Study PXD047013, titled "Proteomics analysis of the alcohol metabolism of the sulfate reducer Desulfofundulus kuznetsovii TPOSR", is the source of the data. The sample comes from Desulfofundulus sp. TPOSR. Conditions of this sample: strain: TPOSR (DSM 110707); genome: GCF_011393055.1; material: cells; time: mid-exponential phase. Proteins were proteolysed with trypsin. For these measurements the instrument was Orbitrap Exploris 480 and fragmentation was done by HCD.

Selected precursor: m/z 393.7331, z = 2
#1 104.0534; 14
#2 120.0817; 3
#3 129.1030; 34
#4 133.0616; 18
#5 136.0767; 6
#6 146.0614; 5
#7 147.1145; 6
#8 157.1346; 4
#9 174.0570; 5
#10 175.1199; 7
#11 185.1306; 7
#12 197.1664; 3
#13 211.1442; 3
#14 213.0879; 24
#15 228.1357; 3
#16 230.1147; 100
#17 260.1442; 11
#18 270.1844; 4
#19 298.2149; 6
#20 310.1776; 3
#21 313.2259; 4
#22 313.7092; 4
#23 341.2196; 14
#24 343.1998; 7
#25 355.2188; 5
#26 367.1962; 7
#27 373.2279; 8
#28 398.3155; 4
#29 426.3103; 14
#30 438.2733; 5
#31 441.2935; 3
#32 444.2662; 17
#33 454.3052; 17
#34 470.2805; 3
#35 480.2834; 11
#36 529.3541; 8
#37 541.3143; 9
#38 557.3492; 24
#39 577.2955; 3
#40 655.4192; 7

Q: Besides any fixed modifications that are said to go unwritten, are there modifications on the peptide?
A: No, nothing to report.

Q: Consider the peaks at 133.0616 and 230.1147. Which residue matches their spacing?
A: Difference 97.0531, in line with proline (P) (residue mass 97.0528).

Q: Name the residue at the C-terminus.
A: Asparagine [N].

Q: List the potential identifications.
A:
* MKIALPN	0.99

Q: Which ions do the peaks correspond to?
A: 104.0534 is Imm-M; 133.0616 is y1; 157.1346 is internal-IA-CO; 185.1306 is internal-IA; 211.1442 is internal-LP; 213.0879 is y2-NH3; 230.1147 is y2; 260.1442 is b2; 298.2149 is internal-IAL; 313.2259 is internal-KIA; 343.1998 is y3; 355.2188 is b3-H2O; 373.2279 is b3; 426.3103 is internal-KIAL; 444.2662 is b4; 529.3541 is a5; 557.3492 is b5; 655.4192 is y6